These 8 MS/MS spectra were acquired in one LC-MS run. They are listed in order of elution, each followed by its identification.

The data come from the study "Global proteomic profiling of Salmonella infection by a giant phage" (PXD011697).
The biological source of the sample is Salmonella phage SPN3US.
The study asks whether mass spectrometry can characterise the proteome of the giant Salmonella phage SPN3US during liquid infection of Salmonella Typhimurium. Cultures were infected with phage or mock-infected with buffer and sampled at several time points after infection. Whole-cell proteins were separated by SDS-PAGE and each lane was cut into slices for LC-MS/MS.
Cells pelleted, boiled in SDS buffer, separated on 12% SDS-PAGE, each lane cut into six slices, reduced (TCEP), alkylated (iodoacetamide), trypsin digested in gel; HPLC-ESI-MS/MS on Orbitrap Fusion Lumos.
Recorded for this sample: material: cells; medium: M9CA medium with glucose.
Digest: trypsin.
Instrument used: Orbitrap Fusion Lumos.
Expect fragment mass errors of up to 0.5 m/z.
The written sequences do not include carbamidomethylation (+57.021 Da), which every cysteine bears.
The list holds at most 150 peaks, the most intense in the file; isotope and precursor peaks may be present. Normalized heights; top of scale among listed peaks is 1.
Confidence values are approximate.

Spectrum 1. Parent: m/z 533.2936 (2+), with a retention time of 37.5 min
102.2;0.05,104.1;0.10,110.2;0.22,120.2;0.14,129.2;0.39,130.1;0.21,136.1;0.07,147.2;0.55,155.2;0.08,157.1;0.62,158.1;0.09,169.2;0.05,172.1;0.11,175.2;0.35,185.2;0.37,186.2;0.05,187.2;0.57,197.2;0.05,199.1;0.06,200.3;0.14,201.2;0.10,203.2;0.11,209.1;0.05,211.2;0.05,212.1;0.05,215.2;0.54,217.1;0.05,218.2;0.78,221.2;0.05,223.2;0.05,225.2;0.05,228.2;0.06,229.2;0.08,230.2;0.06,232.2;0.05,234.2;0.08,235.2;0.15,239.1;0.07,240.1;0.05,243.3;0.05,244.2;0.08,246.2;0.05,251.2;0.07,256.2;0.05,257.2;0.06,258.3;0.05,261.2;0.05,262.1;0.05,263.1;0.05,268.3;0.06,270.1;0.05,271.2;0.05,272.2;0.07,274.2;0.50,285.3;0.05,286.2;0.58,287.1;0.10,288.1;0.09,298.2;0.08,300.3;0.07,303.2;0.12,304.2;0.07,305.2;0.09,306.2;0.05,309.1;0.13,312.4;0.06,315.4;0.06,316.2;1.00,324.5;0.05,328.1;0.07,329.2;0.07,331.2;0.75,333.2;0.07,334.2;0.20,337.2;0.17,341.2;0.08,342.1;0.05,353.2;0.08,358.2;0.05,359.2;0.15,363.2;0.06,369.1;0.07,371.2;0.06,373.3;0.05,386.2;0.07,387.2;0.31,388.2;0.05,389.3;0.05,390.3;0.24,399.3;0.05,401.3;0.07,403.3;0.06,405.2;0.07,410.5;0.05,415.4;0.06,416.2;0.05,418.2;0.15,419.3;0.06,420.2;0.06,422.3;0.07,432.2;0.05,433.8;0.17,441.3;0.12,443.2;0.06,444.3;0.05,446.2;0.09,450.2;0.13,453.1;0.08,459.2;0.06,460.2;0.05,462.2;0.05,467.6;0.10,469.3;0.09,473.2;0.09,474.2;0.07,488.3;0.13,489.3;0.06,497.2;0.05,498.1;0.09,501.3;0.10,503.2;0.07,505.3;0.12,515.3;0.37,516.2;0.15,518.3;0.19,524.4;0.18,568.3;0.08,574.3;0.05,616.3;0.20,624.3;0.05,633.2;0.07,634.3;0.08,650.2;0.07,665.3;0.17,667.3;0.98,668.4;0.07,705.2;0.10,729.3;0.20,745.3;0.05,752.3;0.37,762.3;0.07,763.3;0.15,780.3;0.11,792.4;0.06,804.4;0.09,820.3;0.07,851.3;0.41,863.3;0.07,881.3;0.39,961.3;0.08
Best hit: AGAHIINDVR
Chance of being right: 90%
Modified residues: none | Formula: C45H76N16O14 | Monoisotopic mass: 1064.5727 Da | Precursor error: -0.0 ppm | Share of listed intensity explained: 19% | Precursor neutral mass: 1064.573 Da
Labelled peaks: 175.2: y1, 274.2: y2, 503.2: y4, 616.3: y5, 729.3: y6, 433.8: y7++, 469.3: y8++, 498.1: y9++, 129.2: b2, 200.3: b3, 337.2: b4, 450.2: b5, 792.4: b8, 157.1: y1-H2O, 432.2: b5-H2O, 172.1: a3, 309.1: a4 or y5++, 524.4: p-H2O++, 110.2: imm(H)

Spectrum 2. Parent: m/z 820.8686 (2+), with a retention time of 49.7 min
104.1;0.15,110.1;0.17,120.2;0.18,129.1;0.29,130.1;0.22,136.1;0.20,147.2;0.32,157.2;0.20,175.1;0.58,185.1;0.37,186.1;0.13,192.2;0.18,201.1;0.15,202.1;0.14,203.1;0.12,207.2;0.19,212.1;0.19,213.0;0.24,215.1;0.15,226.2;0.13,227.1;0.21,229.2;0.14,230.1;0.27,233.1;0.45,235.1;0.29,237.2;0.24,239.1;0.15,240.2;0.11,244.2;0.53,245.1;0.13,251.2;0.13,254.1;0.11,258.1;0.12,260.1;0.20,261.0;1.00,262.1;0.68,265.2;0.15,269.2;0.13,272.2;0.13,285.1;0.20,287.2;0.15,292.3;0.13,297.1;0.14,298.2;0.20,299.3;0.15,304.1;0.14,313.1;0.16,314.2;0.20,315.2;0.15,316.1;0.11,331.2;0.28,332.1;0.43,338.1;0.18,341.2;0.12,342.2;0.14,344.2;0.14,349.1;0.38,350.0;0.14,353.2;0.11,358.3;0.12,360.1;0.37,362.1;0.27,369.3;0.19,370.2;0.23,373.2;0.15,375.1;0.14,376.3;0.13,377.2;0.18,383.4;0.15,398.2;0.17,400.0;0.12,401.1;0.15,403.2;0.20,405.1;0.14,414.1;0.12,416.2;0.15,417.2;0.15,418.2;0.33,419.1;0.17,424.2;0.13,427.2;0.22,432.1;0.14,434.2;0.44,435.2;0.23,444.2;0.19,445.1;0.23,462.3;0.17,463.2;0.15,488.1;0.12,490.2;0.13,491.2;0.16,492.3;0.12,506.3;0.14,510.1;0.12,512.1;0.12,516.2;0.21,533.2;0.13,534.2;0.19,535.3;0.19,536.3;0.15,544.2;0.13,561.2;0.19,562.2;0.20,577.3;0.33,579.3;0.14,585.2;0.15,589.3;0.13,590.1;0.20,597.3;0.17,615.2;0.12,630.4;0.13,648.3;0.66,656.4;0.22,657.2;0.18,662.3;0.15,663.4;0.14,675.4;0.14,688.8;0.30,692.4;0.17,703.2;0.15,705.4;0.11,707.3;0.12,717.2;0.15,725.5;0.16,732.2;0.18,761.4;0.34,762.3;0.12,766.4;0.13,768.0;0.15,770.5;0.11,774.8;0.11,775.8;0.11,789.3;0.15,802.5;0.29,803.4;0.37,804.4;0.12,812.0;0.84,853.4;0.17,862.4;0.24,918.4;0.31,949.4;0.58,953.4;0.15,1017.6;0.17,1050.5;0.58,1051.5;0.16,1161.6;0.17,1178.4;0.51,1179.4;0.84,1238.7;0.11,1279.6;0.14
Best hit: YTPDM[Oxidation]VENICGTPK
Chance of being right: 90%
Modified residues: oxidation on M5 | Formula: C69H109N17O25S2 | Monoisotopic mass: 1639.7222 Da | Precursor error: +0.3 ppm | Share of listed intensity explained: 13% | Precursor neutral mass: 1639.723 Da
Labelled peaks: 147.2: y1, 244.2: y2, 562.2: y5, 675.4: y6, 789.3: y7, 918.4: y8, 1017.6: y9, 1279.6: y11, 688.8: y12++, 265.2: b2, 362.1: b3, 129.1: y1-H2O, 226.2: y2-H2O, 344.2: b3-H2O, 237.2: a2, 812.0: p-H2O++

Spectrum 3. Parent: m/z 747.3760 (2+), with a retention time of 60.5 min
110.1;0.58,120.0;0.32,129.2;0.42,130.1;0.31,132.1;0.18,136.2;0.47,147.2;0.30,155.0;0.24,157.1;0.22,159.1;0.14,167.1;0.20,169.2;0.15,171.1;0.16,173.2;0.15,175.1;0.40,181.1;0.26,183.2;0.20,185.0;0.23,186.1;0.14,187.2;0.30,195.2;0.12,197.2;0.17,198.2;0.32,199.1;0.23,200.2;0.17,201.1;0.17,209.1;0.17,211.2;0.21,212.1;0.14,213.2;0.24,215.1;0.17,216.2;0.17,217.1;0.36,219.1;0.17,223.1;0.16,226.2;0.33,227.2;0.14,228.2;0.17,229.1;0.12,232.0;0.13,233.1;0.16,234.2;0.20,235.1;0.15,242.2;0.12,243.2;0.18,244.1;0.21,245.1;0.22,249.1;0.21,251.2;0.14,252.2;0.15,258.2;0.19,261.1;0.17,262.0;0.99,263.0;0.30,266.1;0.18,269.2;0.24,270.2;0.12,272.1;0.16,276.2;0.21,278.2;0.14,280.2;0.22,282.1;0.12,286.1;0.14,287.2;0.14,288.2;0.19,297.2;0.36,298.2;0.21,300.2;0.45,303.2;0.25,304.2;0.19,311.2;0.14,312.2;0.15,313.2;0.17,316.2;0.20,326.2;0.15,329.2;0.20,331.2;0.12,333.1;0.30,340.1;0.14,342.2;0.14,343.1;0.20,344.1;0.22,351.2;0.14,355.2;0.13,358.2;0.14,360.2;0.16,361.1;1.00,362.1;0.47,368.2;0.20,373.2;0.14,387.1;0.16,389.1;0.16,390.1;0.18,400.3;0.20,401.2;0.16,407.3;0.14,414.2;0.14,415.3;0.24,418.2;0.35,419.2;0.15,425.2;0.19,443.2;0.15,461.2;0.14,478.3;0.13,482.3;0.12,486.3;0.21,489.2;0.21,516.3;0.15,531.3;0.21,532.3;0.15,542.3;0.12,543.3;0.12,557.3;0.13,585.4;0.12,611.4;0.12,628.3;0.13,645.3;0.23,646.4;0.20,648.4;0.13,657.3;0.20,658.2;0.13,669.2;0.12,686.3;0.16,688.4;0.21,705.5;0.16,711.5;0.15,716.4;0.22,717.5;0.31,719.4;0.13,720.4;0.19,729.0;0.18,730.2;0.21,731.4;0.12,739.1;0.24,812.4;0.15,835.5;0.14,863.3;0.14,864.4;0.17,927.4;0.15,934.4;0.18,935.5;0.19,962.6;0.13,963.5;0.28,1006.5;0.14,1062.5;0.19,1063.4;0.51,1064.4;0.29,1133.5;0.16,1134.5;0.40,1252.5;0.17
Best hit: M[Oxidation]NVAGAAFANIDGVK
Chance of being right: 99%
Modified residues: oxidation on M1 | Formula: C64H104N18O21S | Monoisotopic mass: 1492.7344 Da | Precursor error: +2.0 ppm | Share of listed intensity explained: 21% | Precursor neutral mass: 1492.737 Da
Labelled peaks: 147.2: y1, 303.2: y3, 418.2: y4, 531.3: y5, 645.3: y6, 716.4: y7, 863.3: y8, 934.4: y9, 1062.5: y11, 1133.5: y12, 262.0: b2, 361.1: b3, 489.2: b5, 963.5: b10, 286.1: y3-NH3, 628.3: y6-NH3, 244.1: b2-H2O, 245.1: b2-NH3, 343.1: b3-H2O, 344.1: b3-NH3, 414.2: b4-H2O, 542.3: b6-H2O, 333.1: a3, 461.2: a5

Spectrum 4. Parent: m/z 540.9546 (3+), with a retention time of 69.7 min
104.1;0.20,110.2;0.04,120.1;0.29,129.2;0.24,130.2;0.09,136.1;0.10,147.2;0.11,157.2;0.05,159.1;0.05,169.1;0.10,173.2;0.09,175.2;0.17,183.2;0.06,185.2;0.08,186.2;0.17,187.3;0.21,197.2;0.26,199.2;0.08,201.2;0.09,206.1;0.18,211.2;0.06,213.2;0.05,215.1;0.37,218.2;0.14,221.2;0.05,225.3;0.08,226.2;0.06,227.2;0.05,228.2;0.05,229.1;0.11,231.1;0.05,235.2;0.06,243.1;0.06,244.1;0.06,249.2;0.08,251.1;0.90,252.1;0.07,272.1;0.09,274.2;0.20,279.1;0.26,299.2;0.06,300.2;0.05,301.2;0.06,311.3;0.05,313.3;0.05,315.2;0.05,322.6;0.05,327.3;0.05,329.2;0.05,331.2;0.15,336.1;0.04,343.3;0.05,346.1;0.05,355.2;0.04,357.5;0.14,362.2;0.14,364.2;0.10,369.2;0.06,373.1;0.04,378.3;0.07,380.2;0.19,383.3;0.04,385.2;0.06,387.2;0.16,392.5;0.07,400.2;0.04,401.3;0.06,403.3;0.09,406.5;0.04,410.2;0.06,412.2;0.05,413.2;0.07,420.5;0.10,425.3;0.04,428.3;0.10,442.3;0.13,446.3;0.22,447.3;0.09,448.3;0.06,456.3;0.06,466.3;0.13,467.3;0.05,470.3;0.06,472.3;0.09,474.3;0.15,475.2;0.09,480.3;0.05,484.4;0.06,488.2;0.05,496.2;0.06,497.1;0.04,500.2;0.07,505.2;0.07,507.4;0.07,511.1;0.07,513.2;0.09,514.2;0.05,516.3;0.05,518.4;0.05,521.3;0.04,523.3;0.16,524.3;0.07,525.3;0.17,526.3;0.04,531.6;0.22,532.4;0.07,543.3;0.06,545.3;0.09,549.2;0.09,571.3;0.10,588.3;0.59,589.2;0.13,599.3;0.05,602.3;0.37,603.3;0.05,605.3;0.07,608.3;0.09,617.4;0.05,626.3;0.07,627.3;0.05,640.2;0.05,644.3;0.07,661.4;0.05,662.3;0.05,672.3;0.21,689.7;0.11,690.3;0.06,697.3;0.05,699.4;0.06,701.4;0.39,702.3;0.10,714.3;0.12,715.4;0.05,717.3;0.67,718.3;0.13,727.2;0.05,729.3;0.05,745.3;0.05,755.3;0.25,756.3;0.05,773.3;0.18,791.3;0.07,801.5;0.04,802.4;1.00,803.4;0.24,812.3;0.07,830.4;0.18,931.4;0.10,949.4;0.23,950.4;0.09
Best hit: EIGKDFTLDGVDLAK
Chance of being right: 99%
Modified residues: none | Formula: C72H117N17O25 | Monoisotopic mass: 1619.8407 Da | Precursor error: +0.8 ppm | Share of listed intensity explained: 25% | Precursor neutral mass: 1619.842 Da
Labelled peaks: 147.2: y1, 218.2: y2, 331.2: y3, 446.3: y4, 545.3: y5, 602.3: y6, 717.3: y7, 830.4: y8, 931.4: y9, 466.3: y9++, 243.1: b2, 543.3: b5, 690.3: b6, 791.3: b7, 588.3: b11++, 525.3: b5-H2O, 672.3: b6-H2O, 215.1: a2, 272.1: a3 or b5++, 120.1: imm(F), 603.3: y6 iso1, 718.3: y7 iso1

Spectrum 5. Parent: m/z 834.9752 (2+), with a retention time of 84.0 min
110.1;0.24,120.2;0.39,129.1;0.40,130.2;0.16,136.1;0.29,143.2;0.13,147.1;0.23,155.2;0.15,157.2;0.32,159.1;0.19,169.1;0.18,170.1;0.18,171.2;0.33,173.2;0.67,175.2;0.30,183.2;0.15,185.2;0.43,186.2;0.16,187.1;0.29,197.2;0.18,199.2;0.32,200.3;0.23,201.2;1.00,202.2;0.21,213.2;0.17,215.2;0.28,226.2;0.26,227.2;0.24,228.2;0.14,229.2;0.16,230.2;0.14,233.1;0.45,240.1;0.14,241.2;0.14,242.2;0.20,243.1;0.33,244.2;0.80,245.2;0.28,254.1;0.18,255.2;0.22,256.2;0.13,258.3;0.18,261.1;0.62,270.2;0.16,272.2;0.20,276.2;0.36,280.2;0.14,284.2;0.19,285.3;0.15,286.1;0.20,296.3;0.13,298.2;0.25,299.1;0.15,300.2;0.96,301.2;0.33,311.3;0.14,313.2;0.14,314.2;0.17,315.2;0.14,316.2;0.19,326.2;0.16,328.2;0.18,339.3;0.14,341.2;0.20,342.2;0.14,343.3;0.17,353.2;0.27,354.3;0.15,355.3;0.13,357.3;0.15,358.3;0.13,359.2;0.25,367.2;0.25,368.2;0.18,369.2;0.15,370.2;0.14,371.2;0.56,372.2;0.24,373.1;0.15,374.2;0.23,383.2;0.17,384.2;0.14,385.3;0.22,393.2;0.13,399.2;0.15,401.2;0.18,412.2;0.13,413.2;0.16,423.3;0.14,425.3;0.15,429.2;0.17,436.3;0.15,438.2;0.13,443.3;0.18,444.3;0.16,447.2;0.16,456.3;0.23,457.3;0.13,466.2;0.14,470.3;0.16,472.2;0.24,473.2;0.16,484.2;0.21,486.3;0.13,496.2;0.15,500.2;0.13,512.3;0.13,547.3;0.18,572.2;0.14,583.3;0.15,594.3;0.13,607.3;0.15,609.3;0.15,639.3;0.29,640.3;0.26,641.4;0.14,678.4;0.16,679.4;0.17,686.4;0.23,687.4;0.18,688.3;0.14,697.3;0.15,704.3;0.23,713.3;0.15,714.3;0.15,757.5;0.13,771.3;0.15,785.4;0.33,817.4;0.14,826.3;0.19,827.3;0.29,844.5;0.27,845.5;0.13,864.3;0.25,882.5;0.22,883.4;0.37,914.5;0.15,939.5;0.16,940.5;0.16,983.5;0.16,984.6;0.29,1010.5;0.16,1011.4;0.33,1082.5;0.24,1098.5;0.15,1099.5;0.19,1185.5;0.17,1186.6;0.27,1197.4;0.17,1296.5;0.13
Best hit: WITAADIVAQQALLR
Chance of being right: 85%
Modified residues: none | Formula: C76H125N21O21 | Monoisotopic mass: 1667.9359 Da | Precursor error: -0.0 ppm | Share of listed intensity explained: 9% | Precursor neutral mass: 1667.936 Da
Labelled peaks: 175.2: y1, 1011.4: y9, 300.2: b2, 771.3: b7, 157.2: y1-H2O, 270.2: y2-H2O, 272.2: a2, 401.2: b3 or y3, 472.2: b4 or y4

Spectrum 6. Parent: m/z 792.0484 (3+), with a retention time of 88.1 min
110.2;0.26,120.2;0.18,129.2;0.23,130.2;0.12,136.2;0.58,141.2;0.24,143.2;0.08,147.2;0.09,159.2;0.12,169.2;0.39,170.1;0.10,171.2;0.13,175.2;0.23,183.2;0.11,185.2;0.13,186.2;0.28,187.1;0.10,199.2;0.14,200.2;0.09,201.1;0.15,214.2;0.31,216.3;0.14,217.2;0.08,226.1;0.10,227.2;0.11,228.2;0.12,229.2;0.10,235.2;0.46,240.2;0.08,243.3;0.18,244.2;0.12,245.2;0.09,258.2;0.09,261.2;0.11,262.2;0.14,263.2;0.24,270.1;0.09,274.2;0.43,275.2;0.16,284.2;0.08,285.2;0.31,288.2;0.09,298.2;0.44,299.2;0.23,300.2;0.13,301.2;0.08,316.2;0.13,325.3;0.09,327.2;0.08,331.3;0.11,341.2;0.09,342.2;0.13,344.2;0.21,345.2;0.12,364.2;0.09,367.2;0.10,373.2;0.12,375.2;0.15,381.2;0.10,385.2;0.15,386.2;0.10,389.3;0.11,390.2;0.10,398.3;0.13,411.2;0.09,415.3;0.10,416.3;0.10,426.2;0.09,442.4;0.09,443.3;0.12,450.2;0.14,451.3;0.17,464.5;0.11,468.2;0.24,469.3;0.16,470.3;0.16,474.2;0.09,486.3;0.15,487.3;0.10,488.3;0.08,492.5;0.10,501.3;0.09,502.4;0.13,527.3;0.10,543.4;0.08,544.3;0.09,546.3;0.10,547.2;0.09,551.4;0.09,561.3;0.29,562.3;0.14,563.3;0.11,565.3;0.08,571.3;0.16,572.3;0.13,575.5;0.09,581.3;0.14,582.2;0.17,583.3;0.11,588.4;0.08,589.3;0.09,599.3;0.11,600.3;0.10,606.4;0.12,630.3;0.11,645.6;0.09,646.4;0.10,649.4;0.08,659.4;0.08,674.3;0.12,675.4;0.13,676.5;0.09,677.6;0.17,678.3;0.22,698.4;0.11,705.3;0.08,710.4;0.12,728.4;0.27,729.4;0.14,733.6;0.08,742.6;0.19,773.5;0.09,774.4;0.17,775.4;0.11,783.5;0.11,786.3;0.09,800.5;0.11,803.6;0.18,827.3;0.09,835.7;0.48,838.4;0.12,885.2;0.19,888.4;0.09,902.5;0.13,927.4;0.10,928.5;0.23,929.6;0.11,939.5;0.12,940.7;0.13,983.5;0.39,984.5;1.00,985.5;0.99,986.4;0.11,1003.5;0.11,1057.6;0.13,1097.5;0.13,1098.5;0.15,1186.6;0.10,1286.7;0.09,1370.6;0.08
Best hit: VYTNQVWEGFFTGM[Oxidation]HSVISR
Chance of being right: 99%
Modified residues: oxidation on M14 | Formula: C108H156N28O31S | Monoisotopic mass: 2373.1212 Da | Precursor error: +0.9 ppm | Share of listed intensity explained: 19% | Organism: Salmonella phage | Precursor neutral mass: 2373.123 Da
Labelled peaks: 175.2: y1, 262.2: y2, 375.2: y3, 474.2: y4, 561.3: y5, 698.4: y6, 902.5: y8, 1003.5: y9, 649.4: y11++, 742.6: y13++, 835.7: y14++, 885.2: y15++, 263.2: b2, 364.2: b3, 606.4: b5, 705.3: b6, 235.2: a2, 110.2: imm(H), 120.2: imm(F), 136.2: imm(Y), 159.2: imm(W), 562.3: y5 iso1

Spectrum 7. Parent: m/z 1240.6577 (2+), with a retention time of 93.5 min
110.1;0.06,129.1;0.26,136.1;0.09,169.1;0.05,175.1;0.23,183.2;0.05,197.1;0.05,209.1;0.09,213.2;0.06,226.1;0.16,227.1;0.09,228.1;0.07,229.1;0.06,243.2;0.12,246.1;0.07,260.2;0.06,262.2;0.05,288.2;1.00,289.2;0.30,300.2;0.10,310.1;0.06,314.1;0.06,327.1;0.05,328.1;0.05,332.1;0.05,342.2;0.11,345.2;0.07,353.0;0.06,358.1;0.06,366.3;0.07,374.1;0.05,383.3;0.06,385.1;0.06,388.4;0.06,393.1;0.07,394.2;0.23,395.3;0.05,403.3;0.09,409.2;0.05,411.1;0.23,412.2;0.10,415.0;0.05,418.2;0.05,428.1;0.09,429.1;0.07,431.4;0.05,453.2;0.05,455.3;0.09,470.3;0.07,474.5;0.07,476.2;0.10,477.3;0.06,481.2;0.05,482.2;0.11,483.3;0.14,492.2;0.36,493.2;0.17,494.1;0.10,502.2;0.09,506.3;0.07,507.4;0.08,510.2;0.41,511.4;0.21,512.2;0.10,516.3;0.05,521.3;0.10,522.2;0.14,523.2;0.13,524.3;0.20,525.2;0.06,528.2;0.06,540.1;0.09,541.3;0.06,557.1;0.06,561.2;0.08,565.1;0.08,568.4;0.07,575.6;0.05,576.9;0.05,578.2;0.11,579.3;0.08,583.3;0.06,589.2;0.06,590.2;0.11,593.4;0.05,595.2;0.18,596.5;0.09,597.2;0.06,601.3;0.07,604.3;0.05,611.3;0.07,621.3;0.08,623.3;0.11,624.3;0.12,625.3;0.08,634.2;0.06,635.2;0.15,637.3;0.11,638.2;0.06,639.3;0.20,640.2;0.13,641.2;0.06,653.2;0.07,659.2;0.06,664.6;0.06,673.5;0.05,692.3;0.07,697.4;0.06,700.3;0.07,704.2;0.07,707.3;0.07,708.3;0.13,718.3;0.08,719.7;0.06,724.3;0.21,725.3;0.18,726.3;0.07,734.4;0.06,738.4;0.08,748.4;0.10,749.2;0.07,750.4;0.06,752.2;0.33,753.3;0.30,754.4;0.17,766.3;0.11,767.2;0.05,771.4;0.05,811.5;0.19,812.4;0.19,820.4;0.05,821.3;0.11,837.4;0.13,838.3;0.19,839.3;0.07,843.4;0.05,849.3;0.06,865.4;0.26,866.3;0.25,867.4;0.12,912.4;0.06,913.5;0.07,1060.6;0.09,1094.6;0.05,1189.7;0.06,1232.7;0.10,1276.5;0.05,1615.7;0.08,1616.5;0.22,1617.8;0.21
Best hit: [Gln->pyro-Glu]-QGNKVELLPENSEFTPIVVDLR
Chance of being right: 99%
Modified residues: cyclisation to pyroglutamate on the N-terminus | Formula: C111H178N28O36 | Monoisotopic mass: 2479.2959 Da | Precursor error: +2.0 ppm | Share of listed intensity explained: 29% | Precursor neutral mass: 2479.301 Da
Labelled peaks: 175.1: y1, 288.2: y2, 403.3: y3, 502.2: y4, 601.3: y5, 811.5: y7, 1615.7: y14, 169.1: b2, 411.1: b4, 510.2: b5, 639.3: b6, 752.2: b7, 865.4: b8, 385.1: y3-H2O, 583.3: y5-H2O, 697.4: y6-NH3, 393.1: b4-H2O, 394.2: b4-NH3, 492.2: b5-H2O, 621.3: b6-H2O, 734.4: b7-H2O, 383.3: a4, 482.2: a5, 611.3: a6, 837.4: a8, 395.3: b4-NH3 iso1

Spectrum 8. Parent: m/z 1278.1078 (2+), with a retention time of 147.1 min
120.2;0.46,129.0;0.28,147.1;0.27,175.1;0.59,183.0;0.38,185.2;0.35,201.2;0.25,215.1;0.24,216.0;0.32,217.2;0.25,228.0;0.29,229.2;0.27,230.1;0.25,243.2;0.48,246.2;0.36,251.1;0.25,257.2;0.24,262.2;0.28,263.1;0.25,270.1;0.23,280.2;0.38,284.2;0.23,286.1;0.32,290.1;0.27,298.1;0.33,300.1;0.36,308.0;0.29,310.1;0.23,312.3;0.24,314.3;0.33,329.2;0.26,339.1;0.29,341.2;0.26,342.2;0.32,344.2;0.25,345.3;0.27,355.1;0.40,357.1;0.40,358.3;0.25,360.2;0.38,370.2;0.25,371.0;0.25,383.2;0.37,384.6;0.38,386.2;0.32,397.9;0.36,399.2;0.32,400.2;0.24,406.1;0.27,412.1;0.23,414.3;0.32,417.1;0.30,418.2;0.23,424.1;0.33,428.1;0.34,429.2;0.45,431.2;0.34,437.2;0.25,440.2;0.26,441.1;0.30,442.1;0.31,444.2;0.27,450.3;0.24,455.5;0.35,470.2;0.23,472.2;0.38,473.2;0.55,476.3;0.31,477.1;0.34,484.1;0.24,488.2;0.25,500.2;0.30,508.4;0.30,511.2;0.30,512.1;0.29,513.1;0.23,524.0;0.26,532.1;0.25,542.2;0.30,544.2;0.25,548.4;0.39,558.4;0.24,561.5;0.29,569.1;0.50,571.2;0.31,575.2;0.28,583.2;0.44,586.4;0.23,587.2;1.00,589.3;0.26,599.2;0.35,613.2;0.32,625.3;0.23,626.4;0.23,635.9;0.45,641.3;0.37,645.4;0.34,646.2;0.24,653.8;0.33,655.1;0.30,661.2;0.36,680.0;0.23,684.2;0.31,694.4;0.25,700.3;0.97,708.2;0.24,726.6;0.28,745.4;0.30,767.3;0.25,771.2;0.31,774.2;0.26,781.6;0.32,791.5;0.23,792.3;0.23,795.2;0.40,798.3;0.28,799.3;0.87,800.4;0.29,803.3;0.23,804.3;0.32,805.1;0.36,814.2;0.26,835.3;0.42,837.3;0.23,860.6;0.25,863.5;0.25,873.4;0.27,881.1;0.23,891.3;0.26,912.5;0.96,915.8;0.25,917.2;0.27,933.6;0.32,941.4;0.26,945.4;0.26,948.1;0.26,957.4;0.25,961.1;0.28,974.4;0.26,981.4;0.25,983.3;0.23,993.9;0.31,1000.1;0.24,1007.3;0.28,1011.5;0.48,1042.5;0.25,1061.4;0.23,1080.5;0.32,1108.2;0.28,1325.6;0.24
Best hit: FCEGDVEYDDNTVVIVLNLGQR
Chance of being right: 90%
Modified residues: only the fixed ones | Formula: C110H171N29O39S | Monoisotopic mass: 2554.2010 Da | Precursor error: +0.0 ppm | Share of listed intensity explained: 15% | Precursor neutral mass: 2554.201 Da
Labelled peaks: 175.1: y1, 360.2: y3, 473.2: y4, 587.2: y5, 700.3: y6, 799.3: y7, 912.5: y8, 1011.5: y9, 1325.6: y12, 308.0: b2, 708.2: b6, 837.3: b7, 290.1: b2-H2O, 800.4: y7 iso1